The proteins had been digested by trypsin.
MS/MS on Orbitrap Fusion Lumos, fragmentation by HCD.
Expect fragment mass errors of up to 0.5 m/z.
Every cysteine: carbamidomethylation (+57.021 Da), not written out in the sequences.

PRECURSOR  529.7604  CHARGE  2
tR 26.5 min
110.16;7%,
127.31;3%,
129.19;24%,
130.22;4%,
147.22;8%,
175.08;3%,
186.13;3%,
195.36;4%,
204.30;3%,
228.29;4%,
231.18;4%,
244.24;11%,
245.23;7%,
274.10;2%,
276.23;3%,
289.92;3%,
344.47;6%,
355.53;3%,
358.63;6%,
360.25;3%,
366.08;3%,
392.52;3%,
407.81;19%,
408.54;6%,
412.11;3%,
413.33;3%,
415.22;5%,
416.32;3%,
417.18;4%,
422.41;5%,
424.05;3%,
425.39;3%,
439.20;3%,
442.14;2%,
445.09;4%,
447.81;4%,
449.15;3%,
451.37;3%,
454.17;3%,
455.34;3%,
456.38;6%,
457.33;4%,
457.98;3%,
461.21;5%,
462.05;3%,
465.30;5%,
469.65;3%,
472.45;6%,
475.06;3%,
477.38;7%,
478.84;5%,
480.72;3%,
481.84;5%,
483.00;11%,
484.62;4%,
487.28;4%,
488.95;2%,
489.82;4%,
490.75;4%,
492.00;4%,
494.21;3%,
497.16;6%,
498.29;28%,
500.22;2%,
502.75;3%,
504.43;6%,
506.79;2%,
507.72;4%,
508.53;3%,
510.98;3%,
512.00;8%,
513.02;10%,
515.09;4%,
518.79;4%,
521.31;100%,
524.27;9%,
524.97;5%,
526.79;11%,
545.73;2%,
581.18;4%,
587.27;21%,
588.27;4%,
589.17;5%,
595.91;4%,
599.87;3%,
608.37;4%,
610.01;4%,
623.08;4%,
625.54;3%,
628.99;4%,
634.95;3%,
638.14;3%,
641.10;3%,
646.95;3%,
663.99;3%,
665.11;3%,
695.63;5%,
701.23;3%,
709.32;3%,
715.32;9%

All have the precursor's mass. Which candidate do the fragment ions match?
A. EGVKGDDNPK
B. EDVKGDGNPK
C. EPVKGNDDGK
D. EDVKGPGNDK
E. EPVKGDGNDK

Choice B, EDVKGDGNPK. Compare the matched b and y ions: 8 for A, 14 for B, 8 for C, 10 for D and 6 for E.

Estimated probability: 99%
Labelled peaks: y1-H2O 129.19, y1 147.22, y2 244.24, y8^2+ 407.81, y6 587.27, y6 M+1 588.27, y7 715.32